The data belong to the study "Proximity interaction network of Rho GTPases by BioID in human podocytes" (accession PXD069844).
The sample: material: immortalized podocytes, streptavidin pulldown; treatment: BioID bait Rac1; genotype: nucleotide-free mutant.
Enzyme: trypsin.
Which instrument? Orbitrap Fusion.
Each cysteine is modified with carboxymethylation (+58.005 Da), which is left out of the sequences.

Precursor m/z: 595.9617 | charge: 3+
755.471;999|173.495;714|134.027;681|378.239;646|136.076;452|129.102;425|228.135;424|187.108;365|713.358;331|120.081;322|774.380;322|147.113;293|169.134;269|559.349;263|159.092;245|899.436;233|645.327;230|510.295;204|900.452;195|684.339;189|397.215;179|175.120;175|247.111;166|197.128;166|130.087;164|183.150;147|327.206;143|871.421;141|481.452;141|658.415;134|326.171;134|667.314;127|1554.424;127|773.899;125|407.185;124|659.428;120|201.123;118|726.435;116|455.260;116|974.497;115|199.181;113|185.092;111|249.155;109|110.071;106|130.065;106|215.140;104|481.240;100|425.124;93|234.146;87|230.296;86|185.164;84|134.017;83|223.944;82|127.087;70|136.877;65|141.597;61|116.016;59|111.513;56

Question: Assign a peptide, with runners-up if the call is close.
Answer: VQVQDNEGCPVEALVK (prob. 0.99)

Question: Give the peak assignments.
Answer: 129.102 is y_1-H2O, 130.087 is y_1-NH3, 147.113 is y_1, 228.135 is b_2, 326.171 is internal PVE, 327.206 is b_3, 378.239 is y_7++, 455.260 is b_4, 510.295 is internal PVEAL, 559.349 is y_5, 658.415 is y_6, 667.314 is b_6-NH3, 684.339 is b_6, 755.471 is y_7

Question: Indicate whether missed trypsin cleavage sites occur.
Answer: The peptide contains none.

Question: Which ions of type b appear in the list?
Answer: b2, b3, b4 and b6.

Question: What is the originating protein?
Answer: Filamin-A (FLNA, P21333), residues 709 to 724.